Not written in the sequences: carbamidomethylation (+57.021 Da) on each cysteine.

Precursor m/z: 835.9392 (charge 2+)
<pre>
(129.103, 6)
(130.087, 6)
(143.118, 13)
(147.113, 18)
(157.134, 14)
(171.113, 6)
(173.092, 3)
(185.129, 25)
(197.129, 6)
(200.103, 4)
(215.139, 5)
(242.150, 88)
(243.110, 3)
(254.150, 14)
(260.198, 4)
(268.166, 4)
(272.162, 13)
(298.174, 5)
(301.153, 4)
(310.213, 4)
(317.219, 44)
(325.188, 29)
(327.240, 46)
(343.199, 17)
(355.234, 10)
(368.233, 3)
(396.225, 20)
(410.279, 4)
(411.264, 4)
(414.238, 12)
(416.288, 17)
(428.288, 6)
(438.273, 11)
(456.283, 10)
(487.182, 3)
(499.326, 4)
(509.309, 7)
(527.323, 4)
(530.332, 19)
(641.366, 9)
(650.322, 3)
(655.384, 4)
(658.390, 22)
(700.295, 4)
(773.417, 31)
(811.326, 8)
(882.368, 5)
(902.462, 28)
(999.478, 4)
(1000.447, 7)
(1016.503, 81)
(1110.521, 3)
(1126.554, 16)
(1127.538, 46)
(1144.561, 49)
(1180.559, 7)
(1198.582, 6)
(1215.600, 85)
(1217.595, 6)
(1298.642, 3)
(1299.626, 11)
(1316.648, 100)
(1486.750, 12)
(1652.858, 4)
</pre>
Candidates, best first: {"LAGLTAQNEDQNVGIK": "confident, 99%"}
Molecular formula: C70H119N21O26; Calculated mass: 1669.8635 Da; Precursor mass error: +0.2 ppm; Order not shown by the fragments: L1-A2
Peak assignments:
<pre>
(129.103, 6) = y1-H2O
(130.087, 6) = y1-NH3
(143.118, 13) = internal GL-CO
(147.113, 18) = y1
(157.134, 14) = a2
(171.113, 6) = internal GL
(173.092, 3) = internal TA
(185.129, 25) = b2
(197.129, 6) = internal LT-H2O
(200.103, 4) = internal AQ
(215.139, 5) = internal LT
(242.150, 88) = b3
(243.110, 3) = internal QN
(254.150, 14) = internal GLT-H2O
(260.198, 4) = y2
(268.166, 4) = unknown
(272.162, 13) = internal GLT
(298.174, 5) = unknown
(301.153, 4) = internal TAQ
(310.213, 4) = unknown
(317.219, 44) = y3
(325.188, 29) = unknown
(327.240, 46) = a4
(343.199, 17) = internal AGLT
(355.234, 10) = b4
(368.233, 3) = unknown
(396.225, 20) = unknown
(410.279, 4) = unknown
(411.264, 4) = unknown
(414.238, 12) = internal LTAQ
(416.288, 17) = y4
(428.288, 6) = a5
(438.273, 11) = b5-H2O
(456.283, 10) = b5
(487.182, 3) = internal QNED
(499.326, 4) = a6
(509.309, 7) = b6-H2O
(527.323, 4) = b6
(530.332, 19) = y5
(641.366, 9) = y6-NH3
(650.322, 3) = unknown
(655.384, 4) = b7
(658.390, 22) = y6
(700.295, 4) = unknown
(773.417, 31) = y7
(811.326, 8) = unknown
(882.368, 5) = unknown
(902.462, 28) = y8
(999.478, 4) = y9-NH3
(1000.447, 7) = unknown
(1016.503, 81) = y9
(1110.521, 3) = unknown
(1126.554, 16) = y10-H2O
(1127.538, 46) = y10-NH3
(1144.561, 49) = y10
(1180.559, 7) = unknown
(1198.582, 6) = y11-NH3
(1215.600, 85) = y11
(1217.595, 6) = unknown
(1298.642, 3) = y12-H2O
(1299.626, 11) = y12-NH3
(1316.648, 100) = y12
(1486.750, 12) = y14
(1652.858, 4) = unknown
</pre>

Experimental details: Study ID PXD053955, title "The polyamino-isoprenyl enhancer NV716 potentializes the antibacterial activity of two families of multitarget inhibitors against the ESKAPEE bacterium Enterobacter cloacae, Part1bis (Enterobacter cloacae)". Species: Enterobacter cloacae. Proteins were proteolysed with trypsin. Acquisition instrument: Q Exactive Plus. Processing: isotope clusters collapsed and converted to charge 1; other peaks left as measured.